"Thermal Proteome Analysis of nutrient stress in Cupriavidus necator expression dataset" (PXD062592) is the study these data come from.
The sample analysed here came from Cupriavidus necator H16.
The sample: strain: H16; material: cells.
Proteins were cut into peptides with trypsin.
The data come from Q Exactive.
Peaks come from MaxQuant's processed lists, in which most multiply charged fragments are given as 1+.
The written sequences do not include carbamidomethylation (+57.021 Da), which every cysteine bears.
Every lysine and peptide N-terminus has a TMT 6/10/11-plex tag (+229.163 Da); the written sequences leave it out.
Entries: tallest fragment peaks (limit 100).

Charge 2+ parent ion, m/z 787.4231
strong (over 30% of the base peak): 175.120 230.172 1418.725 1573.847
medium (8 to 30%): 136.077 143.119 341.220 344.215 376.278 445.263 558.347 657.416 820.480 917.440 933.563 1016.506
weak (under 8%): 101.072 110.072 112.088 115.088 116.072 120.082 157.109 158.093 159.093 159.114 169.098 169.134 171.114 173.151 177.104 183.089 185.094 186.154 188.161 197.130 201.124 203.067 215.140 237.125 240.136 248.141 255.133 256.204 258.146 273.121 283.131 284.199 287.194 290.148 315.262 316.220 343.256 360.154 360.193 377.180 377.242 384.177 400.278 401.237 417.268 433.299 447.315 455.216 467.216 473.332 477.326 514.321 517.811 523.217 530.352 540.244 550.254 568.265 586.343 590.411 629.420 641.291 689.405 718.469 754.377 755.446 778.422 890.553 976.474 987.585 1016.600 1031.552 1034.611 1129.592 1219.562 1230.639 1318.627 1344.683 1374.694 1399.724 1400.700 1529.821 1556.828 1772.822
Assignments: 1573.847 (precursor), 175.120 (y1), 230.172 (intact tag), 657.416 (b4), 136.077 (imm. Y), 558.347 (b3), 820.480 (b5), 344.215 (b1), 445.263 (b2), 1016.506 (y8), 933.563 (b6), 917.440 (y7), 1129.592 (y9), 1230.639 (y10), 158.093 (y1-NH3), 417.268 (a2), 112.088 (imm. R-NH3), 316.220 (a1), 1034.611 (b7), 778.422 (precursor-H2O++), 360.154 (y3-NH3), 1016.600 (b7-H2O), 754.377 (y6), 530.352 (a3), 523.217 (y4-NH3), 273.121 (y2-NH3), 641.291 (y5), 1399.724 (b10), 157.109 (y1-H2O), 377.180 (y3), 540.244 (y4), 629.420 (a4), 290.148 (y2)
Hits:
1. NTLVYLTYSDR	99%
Monoisotopic mass: 1572.8351 Da | Backbone bonds with an ion: 10 of 10 | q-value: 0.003 | Taxon: Cupriavidus necator | Measured neutral mass: 1572.832 Da